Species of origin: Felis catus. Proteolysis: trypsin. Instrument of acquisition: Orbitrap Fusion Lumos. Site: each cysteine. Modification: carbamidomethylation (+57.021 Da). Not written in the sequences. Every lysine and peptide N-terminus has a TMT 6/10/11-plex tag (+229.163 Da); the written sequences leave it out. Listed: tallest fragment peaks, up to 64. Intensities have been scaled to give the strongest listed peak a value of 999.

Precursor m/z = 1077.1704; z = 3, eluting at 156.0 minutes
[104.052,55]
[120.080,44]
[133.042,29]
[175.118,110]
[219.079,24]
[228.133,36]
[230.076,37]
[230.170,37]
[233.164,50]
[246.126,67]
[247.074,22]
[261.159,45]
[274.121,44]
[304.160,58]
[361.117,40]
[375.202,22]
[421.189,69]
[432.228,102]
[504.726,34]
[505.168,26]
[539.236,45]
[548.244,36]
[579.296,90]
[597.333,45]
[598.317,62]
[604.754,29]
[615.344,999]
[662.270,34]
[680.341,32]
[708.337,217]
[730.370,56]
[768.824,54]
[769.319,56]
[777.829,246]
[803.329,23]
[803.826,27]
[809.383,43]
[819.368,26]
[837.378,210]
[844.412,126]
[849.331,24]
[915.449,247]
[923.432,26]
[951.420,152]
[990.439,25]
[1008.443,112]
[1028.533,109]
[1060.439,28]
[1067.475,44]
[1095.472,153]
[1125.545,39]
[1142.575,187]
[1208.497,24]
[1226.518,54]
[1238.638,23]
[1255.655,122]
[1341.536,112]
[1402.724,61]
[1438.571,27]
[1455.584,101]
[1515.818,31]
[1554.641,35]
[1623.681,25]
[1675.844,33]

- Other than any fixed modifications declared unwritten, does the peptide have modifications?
  None.

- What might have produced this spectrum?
  * SDFEENGSMDNVCLFLNLANDPTIER | 0.99

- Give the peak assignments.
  [(104.052, "Imm-M"), (120.080, "Imm-F"), (133.042, "Imm-C(cam)"), (175.118, "y1"), (219.079, "int(SM)"), (228.133, "int(LN)"), (230.076, "int(DN)"), (230.170, "cleaved tag"), (233.164, "int(LF-CO)"), (246.126, "int(CL-CO)"), (247.074, "int(MD)"), (261.159, "int(LF)"), (274.121, "int(CL)"), (304.160, "y2"), (361.117, "int(MDN)"), (375.202, "int(FLN)"), (421.189, "int(CLF)"), (432.228, "b2"), (579.296, "b3"), (597.333, "y5-H2O"), (598.317, "y5-NH3"), (615.344, "y5"), (680.341, "a4"), (708.337, "b4"), (730.370, "y6"), (809.383, "a5"), (819.368, "b5-H2O"), (837.378, "b5"), (844.412, "y7"), (915.449, "y8"), (923.432, "a6"), (951.420, "b6"), (990.439, "b7-H2O"), (1008.443, "b7"), (1028.533, "y9"), (1067.475, "a8"), (1095.472, "b8"), (1125.545, "y10-NH3"), (1142.575, "y10"), (1208.497, "b9-H2O"), (1226.518, "b9"), (1238.638, "y11-NH3"), (1255.655, "y11"), (1341.536, "b10"), (1402.724, "y12"), (1455.584, "b11"), (1515.818, "y13"), (1554.641, "b12"), (1675.844, "y14")]

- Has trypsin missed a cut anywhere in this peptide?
  No site was missed.

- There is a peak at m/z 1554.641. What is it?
  Ion: b12. m/z: 1554.641. Corresponds to the first 12 residues (SDFEENGSMDNV), charge 1+.

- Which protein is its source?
  V-type proton ATPase subunit B, brain isoform (PGM1, A0ABI7ZMF7), residues 404 to 429.